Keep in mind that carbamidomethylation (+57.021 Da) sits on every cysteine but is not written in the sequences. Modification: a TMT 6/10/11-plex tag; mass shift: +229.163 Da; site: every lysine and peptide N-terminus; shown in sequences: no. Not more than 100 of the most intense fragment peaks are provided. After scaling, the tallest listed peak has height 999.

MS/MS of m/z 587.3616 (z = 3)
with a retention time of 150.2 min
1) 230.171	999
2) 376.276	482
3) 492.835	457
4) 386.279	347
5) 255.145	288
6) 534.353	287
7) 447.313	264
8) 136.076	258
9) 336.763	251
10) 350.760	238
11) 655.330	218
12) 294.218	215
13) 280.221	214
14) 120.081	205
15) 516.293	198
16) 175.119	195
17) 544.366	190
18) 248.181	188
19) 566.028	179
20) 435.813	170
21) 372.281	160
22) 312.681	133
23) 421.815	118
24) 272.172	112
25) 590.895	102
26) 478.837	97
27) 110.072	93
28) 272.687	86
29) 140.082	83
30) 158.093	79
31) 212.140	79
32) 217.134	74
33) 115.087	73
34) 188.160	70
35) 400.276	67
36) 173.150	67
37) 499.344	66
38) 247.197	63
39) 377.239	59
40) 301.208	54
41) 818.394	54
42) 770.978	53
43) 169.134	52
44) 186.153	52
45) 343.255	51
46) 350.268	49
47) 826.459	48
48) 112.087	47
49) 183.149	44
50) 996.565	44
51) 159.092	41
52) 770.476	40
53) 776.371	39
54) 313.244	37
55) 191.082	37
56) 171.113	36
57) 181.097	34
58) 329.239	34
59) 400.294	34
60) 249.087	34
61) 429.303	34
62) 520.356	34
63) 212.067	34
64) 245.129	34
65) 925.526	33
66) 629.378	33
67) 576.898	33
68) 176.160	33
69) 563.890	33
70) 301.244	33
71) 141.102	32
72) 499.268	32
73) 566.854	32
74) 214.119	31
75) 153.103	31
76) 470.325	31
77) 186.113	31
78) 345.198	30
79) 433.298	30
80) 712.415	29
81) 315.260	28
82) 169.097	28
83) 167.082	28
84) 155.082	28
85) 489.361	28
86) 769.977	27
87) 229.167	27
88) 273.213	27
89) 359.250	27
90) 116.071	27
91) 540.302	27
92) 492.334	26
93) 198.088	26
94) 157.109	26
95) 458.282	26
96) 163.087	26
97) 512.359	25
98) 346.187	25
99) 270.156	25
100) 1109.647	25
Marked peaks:
- 175.119: y1
- 272.172: y2
- 516.293: y4
- 629.378: y5
- 294.218: b1++
- 350.760: b2++
- 386.279: b3++
- 435.813: b4++
- 492.835: b5++
- 157.109: y1-H2O
- 158.093: y1-NH3
- 255.145: y2-NH3
- 499.268: y4-NH3
- 712.415: y6-CH4SO
- 826.459: y7-CH4SO
- 925.526: y8-CH4SO
- 996.565: y9-CH4SO
- 1109.647: y10-CH4SO
- 566.028: parent-CH4SO+++
- 112.087: immonium R-NH3
- 120.081: immonium F
- 230.171: cleaved tag
Top candidate: KLAVNM(ox)IPFPR (confidence 0.99)
Elemental formula: C76[13C]8H140N18[15N]2O18S
Calculated monoisotopic mass: 1759.0584 Da
Error: +2.6 ppm
Backbone bonds with an ion: 9 of 10
Neutral mass: 1759.063 Da
Order not shown by the fragments: P8-F9

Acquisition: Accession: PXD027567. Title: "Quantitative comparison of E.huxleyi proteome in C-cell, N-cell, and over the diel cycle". The sample derives from Emiliania huxleyi. Protease used: trypsin. Fragmentation by HCD; spectra measured on Q Exactive HF.